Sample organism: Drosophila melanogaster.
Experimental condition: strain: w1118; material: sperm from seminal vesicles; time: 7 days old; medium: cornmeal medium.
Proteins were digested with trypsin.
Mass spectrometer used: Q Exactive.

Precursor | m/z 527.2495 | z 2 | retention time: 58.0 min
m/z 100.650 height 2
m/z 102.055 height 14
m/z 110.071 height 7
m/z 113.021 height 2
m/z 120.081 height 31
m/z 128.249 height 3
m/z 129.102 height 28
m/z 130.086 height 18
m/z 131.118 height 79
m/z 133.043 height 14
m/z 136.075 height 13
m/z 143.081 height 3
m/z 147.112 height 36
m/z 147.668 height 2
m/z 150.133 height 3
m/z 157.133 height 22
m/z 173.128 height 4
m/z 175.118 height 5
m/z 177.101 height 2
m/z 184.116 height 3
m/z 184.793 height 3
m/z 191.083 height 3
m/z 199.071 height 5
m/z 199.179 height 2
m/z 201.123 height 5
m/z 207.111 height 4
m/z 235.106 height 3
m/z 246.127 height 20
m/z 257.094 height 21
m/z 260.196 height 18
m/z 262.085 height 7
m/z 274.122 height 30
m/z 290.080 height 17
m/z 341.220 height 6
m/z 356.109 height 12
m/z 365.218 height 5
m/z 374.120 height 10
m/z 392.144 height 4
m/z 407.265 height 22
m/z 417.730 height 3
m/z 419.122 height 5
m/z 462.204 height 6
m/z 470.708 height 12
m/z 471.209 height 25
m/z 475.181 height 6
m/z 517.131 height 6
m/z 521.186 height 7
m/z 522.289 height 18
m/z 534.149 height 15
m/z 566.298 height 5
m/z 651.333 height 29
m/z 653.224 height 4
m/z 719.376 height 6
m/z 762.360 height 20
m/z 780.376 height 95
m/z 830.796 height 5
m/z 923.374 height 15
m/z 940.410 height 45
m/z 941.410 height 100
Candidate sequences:
1. LC(cam)EEDFLK [very high, 99%]
Modified residues: carbamidomethylation on C2; Elemental formula: C46H72N10O16S; Monoisotopic mass: 1052.4848 Da; Error: -0.4 ppm; Matched intensity: 59%; Bond coverage: 7 of 7; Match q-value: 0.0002; Protein's organism: Drosophila melanogaster; Precursor neutral mass: 1052.484 Da
Peak assignments:
147.112	y1
260.196	y2
407.265	y3
522.289	y4
651.333	y5
780.376	y6
940.410	y7
470.708	y7^2
274.122	b2
129.102	y1-H2O
130.086	y1-NH3
762.360	y6-H2O
923.374	y7-NH3
246.127	a2
262.085	int(C(cam)E-CO)
290.080	int(C(cam)E)
356.109	int(EED-H2O)
374.120	int(EED)
392.144	int(EDF)
419.122	int(C(cam)EE)
521.186	int(EEDF)
534.149	int(C(cam)EED)
102.055	imm E
120.081	imm F
133.043	imm C(cam)